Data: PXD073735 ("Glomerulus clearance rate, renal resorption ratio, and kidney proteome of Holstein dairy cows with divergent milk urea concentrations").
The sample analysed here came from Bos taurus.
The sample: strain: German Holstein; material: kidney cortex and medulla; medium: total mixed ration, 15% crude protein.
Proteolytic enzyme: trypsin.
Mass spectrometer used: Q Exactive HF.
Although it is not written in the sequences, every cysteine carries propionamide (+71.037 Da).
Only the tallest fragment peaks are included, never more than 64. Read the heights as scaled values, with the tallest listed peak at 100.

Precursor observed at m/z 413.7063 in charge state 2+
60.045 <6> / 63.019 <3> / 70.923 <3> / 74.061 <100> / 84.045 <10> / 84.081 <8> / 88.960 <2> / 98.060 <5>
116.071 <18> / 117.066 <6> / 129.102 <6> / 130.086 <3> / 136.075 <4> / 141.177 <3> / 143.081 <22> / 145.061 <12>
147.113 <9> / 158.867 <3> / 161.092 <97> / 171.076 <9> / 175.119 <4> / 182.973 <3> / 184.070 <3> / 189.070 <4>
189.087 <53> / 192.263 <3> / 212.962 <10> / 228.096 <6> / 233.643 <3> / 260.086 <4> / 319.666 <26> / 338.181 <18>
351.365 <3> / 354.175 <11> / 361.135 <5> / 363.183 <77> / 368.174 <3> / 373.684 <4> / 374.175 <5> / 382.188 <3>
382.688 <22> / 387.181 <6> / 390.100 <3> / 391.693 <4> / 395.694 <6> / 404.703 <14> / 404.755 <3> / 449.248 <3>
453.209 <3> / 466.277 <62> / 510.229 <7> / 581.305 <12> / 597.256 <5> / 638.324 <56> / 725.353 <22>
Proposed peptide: TSGDYRK (98%)
Chemical formula: C34H55N11O13; Monoisotopic mass: 825.3981 Da; Error: -0.0 ppm; Matched intensity: 76%; Observed mass: 825.398 Da
What each peak is:
60.045 <6> = immonium S / 63.019 <3> = unknown / 70.923 <3> = unknown / 74.061 <100> = a1 / 84.045 <10> = unknown / 84.081 <8> = immonium K-NH3 / 88.960 <2> = unknown / 98.060 <5> = unknown
116.071 <18> = unknown / 117.066 <6> = int SG-CO / 129.102 <6> = y1-H2O / 130.086 <3> = y1-NH3 / 136.075 <4> = immonium Y / 141.177 <3> = unknown / 143.081 <22> = unknown / 145.061 <12> = int SG
147.113 <9> = y1 / 158.867 <3> = unknown / 161.092 <97> = a2 / 171.076 <9> = b2-H2O / 175.119 <4> = unknown / 182.973 <3> = unknown / 184.070 <3> = unknown / 189.070 <4> = unknown
189.087 <53> = b2 / 192.263 <3> = unknown / 212.962 <10> = unknown / 228.096 <6> = b3-H2O / 233.643 <3> = unknown / 260.086 <4> = int SGD / 319.666 <26> = y5²⁺ / 338.181 <18> = unknown
351.365 <3> = unknown / 354.175 <11> = y6-H2O²⁺ / 361.135 <5> = b4 / 363.183 <77> = y6²⁺ / 368.174 <3> = unknown / 373.684 <4> = unknown / 374.175 <5> = unknown / 382.188 <3> = unknown
382.688 <22> = unknown / 387.181 <6> = unknown / 390.100 <3> = unknown / 391.693 <4> = unknown / 395.694 <6> = unknown / 404.703 <14> = prec-H2O²⁺ / 404.755 <3> = unknown / 449.248 <3> = y3-NH3
453.209 <3> = unknown / 466.277 <62> = y3 / 510.229 <7> = unknown / 581.305 <12> = y4 / 597.256 <5> = unknown / 638.324 <56> = y5 / 725.353 <22> = y6